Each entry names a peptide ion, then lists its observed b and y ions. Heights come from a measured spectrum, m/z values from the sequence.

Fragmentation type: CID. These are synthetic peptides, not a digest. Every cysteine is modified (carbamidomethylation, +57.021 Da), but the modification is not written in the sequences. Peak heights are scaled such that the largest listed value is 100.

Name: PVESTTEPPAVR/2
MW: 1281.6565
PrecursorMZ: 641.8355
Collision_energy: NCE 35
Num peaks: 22
197.128 4 b2
274.187 2 y2
326.171 13 b3
345.224 1 y3
385.214 1 y7^2
413.203 6 b4
442.277 3 y4
479.254 4 y9^2
514.251 5 b5
539.330 100 y5
543.775 2 y10^2
593.309 1 y11^2
615.298 6 b6
668.373 19 y6
744.341 25 b7
769.420 34 y7
841.394 1 b8
870.468 14 y8
957.500 21 y9
1086.543 27 y10
1108.552 3 b11
1185.611 1 y11

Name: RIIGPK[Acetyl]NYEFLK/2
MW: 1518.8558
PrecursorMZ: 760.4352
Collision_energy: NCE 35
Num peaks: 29
260.197 11 y2
270.192 4 b2
354.232 1 b6^2
383.277 23 b3
407.265 27 y3
411.253 1 b7^2
440.298 8 b4
492.785 18 b8^2
536.308 7 y4
537.351 2 b5
540.790 1 y8^2
557.306 15 b9^2
569.301 2 y9^2
630.840 29 b10^2
682.385 1 y11^2
687.382 10 b11^2
699.371 8 y5
707.456 32 b6
813.414 8 y6
821.499 22 b7
983.520 2 y7
984.562 22 b8
1080.572 7 y8
1113.605 100 b9
1137.594 18 y9
1250.678 6 y10
1260.674 83 b10
1363.762 6 y11
1373.758 74 b11

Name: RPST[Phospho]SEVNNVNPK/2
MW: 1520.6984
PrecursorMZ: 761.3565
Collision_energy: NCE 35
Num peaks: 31
244.166 20 y2
254.161 92 b2
341.193 12 b3
358.208 16 y3
369.645 4 b6^2
457.277 6 y4
476.200 2 b8^2
522.207 2 b4
533.222 4 b9^2
571.320 10 y5
582.756 18 b10^2
591.264 1 y10^2
609.239 2 b5
634.780 3 y11^2
639.777 8 b11^2
683.306 3 y12^2
685.363 21 y6
688.304 23 b12^2
738.282 12 b6
784.431 12 y7
837.350 9 b7
913.474 8 y8
951.393 7 b8
1000.506 58 y9
1065.436 5 b9
1164.505 20 b10
1181.520 44 y10
1268.552 100 y11
1278.547 28 b11
1365.605 1 y12
1375.600 1 b12

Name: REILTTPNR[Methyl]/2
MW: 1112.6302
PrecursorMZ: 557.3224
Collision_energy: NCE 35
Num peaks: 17
189.135 34 y1
286.151 25 b2
303.178 4 y2
399.235 11 b3
400.230 23 y3
406.237 2 b7^2
463.259 3 b8^2
501.278 18 y4
512.319 28 b4
602.326 27 y5
613.367 19 b5
714.414 77 b6
715.410 47 y6
811.467 13 b7
828.494 88 y7
925.510 100 b8
957.536 71 y8

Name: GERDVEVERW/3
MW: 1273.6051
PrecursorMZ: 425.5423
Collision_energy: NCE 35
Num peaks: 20
187.071 7 b2
205.097 7 y1
229.603 4 b4^2
245.624 3 y3^2
279.138 27 b5^2
295.158 76 y4^2
343.659 64 b6^2
359.680 7 y5^2
361.198 18 y2
393.193 64 b7^2
409.214 7 y6^2
458.199 17 b4
490.241 92 y3
535.765 33 b9^2
544.778 10 y8^2
557.268 28 b5
589.309 100 y4
686.310 43 b6
718.352 12 y5
785.379 2 b7

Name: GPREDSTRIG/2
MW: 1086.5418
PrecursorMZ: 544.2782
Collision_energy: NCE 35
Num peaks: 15
189.123 2 y2
311.183 8 b3
345.224 11 y3
440.225 7 b4
446.272 7 y4
450.220 72 b8^2
467.241 13 y8^2
506.762 16 b9^2
515.767 18 y9^2
533.304 100 y5
555.252 92 b5
642.284 8 b6
648.331 20 y6
743.332 7 b7
777.374 27 y7

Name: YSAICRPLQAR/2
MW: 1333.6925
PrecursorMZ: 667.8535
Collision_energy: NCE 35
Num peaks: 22
246.156 4 y2
251.103 4 b2
322.140 8 b3
370.730 3 y6^2
374.215 4 y3
435.224 4 b4
450.745 3 y7^2
487.299 3 y4
507.287 5 y8^2
542.806 11 y9^2
545.279 1 b9^2
580.798 3 b10^2
584.352 100 y5
586.322 7 y10^2
595.254 2 b5
740.453 2 y6
751.356 34 b6
848.408 2 b7
900.483 3 y7
961.492 11 b8
1089.551 15 b9
1160.588 29 b10

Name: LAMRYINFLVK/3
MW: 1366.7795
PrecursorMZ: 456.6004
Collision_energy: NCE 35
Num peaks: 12
185.128 8 b2
359.265 2 y3
374.712 3 b6^2
431.734 2 b7^2
448.766 1 y7^2
505.268 1 b8^2
506.334 4 y4
526.816 3 y8^2
592.336 100 y9^2
620.377 11 y5
627.855 48 y10^2
635.333 2 b5

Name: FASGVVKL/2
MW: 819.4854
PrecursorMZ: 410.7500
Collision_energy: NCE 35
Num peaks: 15
132.102 5 y1
219.113 45 b2
260.197 12 y2
301.697 3 y6^2
306.145 8 b3
345.203 11 b7^2
359.265 15 y3
363.166 2 b4
458.334 5 y4
462.235 8 b5
515.355 14 y5
561.303 14 b6
602.387 100 y6
673.424 8 y7
689.398 14 b7

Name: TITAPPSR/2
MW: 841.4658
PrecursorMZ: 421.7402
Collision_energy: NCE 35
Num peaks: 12
175.119 7 y1
215.139 33 b2
228.632 3 y4^2
314.674 18 y6^2
316.187 7 b3
359.204 2 y3
371.216 1 y7^2
387.224 13 b4
456.257 35 y4
527.294 11 y5
628.341 100 y6
668.361 3 b7

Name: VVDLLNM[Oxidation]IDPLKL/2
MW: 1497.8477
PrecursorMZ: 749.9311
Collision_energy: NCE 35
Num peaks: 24
260.197 13 y2
314.171 8 b3
373.281 1 y3
427.255 7 b4
470.334 57 y4
540.339 15 b5
585.361 32 y5
593.349 2 y10^2
650.863 7 y11^2
654.382 8 b6
684.384 35 b12^2
698.445 11 y6
700.397 4 y12^2
801.417 10 b7
845.480 7 y7
914.502 34 b8
959.523 42 y8
1029.529 77 b9
1072.607 16 y9
1126.581 2 b10
1185.691 6 y10
1239.665 100 b11
1300.718 15 y11
1367.760 2 b12

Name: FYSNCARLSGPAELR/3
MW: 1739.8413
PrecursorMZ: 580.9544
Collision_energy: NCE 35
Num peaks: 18
288.203 1 y2
293.171 3 y5^2
311.139 7 b2
321.682 1 y6^2
398.171 1 b3
450.195 2 b7^2
499.791 4 y9^2
506.737 2 b8^2
535.309 6 y10^2
550.253 5 b9^2
585.336 3 y5
615.325 5 y11^2
642.357 7 y6
672.245 6 b5
715.862 100 y13^2
729.389 3 y7
797.394 9 y14^2
842.473 1 y8